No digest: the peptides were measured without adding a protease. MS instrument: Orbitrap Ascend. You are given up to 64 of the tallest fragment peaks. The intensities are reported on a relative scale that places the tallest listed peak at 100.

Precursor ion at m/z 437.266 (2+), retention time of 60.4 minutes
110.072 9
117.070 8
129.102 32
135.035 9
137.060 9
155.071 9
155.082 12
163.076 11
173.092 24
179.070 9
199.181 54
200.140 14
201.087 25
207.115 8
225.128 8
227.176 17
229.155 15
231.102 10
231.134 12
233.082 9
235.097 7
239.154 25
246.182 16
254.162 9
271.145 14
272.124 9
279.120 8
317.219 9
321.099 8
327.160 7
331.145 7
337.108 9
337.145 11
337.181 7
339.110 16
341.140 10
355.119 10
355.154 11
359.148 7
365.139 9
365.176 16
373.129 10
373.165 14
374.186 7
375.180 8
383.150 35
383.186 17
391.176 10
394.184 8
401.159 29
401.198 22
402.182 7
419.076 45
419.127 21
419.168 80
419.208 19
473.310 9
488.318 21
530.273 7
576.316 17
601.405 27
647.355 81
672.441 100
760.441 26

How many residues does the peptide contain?
9 amino acid residues.

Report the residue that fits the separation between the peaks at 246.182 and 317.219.
The distance between the peaks is 71.037, which fits the residue mass of alanine (A), 71.037.

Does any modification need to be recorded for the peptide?
No modifications to list.

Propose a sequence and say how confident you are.
1) ILACGVAKV, 99%

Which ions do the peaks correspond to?
y2: 246.18
y3: 317.22
y5: 473.31
y6: 576.32
y7: 647.36
y8: 760.44
b2: 227.18
y2-17: 229.16
a2: 199.18
int ACGV: 331.15

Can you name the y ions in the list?
y2, y3, y5, y6, y7 and y8.

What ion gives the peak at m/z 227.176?
Assignment for m/z 227.176: b2, i.e. the first 2 residues (IL), charge 1+.

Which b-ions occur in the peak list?
b2.

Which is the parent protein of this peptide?
Thioredoxin-interacting protein (TXNIP, Q9H3M7), residues 46 to 54.